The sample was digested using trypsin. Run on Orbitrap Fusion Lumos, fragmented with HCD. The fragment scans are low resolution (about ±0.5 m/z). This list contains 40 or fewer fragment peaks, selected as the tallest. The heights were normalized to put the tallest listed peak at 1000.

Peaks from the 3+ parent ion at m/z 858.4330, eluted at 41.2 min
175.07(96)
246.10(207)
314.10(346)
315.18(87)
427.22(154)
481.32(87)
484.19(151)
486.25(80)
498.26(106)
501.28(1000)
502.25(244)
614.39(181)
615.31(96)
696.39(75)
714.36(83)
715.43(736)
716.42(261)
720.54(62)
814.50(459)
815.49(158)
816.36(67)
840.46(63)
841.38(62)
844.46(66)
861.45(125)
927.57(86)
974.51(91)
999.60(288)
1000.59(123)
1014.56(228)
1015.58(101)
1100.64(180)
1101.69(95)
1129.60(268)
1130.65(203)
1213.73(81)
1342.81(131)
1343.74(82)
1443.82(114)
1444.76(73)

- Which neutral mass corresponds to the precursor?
  The expression (m/z − 1.00728) × 3 evaluates to 2572.277 Da.

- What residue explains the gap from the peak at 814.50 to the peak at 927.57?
  For a gap of 113.07, the match is leucine or isoleucine (L/I), with residue mass 113.08.

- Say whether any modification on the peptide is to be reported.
  No, there is none to report.

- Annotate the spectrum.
  175.07 is y1 +R; 501.28 is y4 +PND; 614.39 is y5 +I; 715.43 is y6 +T; 814.50 is y7 +V; 927.57 is y8 +L; 1014.56 is y9 +S; 1129.60 is y10 +D; 1342.81 is y12 +NV; 314.10 is b3 +NAQ; 427.22 is b4 +I; 498.26 is b5 +A; 714.36 is b7 +SE; 861.45 is b8 +F; 974.51 is b9 +L; 1444.76 is b13; 484.19 is y4-NH3; 481.32 is b5-NH3; 696.39 is b7-H2O; 844.46 is b8-NH3; 502.25 is y4+i; 615.31 is y5+i; 716.42 is y6+i; 815.49 is y7+i; 1015.58 is y9+i; 1343.74 is y12+i

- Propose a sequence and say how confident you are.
  * NAQIASEFLQENVDSLVTIPNDR	99%

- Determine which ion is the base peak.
  What appears at m/z 501.28 is y4, namely the last 4 residues (PNDR), charge 1+.

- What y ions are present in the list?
  y1, y4, y5, y6, y7, y8, y9, y10 and y12.

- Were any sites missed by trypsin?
  Zero missed sites.

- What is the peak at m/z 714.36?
  The ion b7 accounts for m/z 714.36: the first 7 residues (NAQIASE), charge 1+.